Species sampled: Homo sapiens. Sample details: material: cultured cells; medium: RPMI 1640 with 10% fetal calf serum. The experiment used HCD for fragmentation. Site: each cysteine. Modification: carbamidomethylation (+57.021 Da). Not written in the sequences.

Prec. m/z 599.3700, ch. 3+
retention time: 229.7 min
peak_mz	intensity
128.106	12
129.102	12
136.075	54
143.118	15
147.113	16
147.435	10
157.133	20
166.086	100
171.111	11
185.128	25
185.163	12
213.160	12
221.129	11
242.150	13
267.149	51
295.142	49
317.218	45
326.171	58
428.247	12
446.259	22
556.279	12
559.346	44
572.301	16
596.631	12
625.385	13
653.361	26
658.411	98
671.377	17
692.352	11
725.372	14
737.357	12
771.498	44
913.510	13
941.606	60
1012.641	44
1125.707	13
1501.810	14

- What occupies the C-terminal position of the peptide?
  Lysine (K)

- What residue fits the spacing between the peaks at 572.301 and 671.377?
  They sit 99.076 apart, and that matches valine (V) (residue mass 99.068).

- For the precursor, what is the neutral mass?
  1795.088 Da, which is the difference m/z − 1.00728 multiplied by 3.

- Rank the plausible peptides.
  {"IATTNAVIAGLIVLEGLK": "99%"}

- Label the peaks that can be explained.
  129.102 y1-H2O, 143.118 internal AV-CO, 147.113 y1, 157.133 a2, 171.111 internal AV, 185.128 b2, 185.163 internal VI-CO, 213.160 internal VI, 242.150 internal IAG, 317.218 y3, 428.247 y4-H2O, 446.259 y4, 559.346 y5, 572.301 b6, 653.361 b7-H2O, 658.411 y6, 671.377 b7, 771.498 y7, 941.606 y9, 1012.641 y10, 1125.707 y11

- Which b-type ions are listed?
  b2, b6 and b7.